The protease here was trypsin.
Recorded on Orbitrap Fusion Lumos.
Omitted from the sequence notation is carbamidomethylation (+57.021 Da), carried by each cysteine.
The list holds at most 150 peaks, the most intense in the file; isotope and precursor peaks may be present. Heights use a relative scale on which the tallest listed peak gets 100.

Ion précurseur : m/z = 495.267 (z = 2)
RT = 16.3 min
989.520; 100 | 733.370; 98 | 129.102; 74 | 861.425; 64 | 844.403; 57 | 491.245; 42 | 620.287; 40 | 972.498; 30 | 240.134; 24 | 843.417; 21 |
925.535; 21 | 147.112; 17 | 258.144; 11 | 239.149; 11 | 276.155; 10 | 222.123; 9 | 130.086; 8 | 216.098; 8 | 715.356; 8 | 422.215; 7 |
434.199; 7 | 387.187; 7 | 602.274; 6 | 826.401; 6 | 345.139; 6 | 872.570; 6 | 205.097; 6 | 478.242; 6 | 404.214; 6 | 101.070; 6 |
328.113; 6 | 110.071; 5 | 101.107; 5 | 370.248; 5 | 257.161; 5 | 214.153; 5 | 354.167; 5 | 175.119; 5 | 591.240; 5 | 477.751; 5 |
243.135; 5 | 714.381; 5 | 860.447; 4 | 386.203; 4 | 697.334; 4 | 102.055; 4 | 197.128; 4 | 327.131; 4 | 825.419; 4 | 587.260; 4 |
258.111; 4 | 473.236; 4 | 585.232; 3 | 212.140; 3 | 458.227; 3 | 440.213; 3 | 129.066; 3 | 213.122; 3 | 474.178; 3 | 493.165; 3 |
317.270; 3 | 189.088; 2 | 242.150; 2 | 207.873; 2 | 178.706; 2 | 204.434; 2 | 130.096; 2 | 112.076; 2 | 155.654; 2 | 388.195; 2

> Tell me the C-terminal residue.
K = lysine.

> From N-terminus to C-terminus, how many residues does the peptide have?
Peptide length = 8 residues.

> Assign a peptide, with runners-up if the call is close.
KQIESQEK, 0.99

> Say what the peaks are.
101.070 is Imm-Q, 101.107 is a1, 102.055 is Imm-E, 129.102 is y1-H2O, 130.086 is y1-NH3, 147.112 is y1, 214.153 is internal QI-CO, 216.098 is internal SQ, 239.149 is b2-H2O, 240.134 is b2-NH3, 242.150 is internal QI, 243.135 is internal IE, 257.161 is b2, 258.144 is y2-H2O, 276.155 is y2, 327.131 is internal ESQ-H2O, 345.139 is internal ESQ, 370.248 is b3, 386.203 is y3-H2O, 387.187 is y3-NH3, 404.214 is y3, 422.215 is b7++, 473.236 is y4-H2O, 474.178 is internal ESQE, 491.245 is y4, 602.274 is y5-H2O, 620.287 is y5, 714.381 is b6, 715.356 is y6-H2O, 733.370 is y6, 825.419 is b7-H2O, 826.401 is b7-NH3, 843.417 is b7, 844.403 is y7-NH3, 861.425 is y7, 989.520 is prec

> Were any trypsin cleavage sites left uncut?
missed=1; after K1.

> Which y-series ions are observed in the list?
y1, y2, y3, y4, y5, y6 and y7.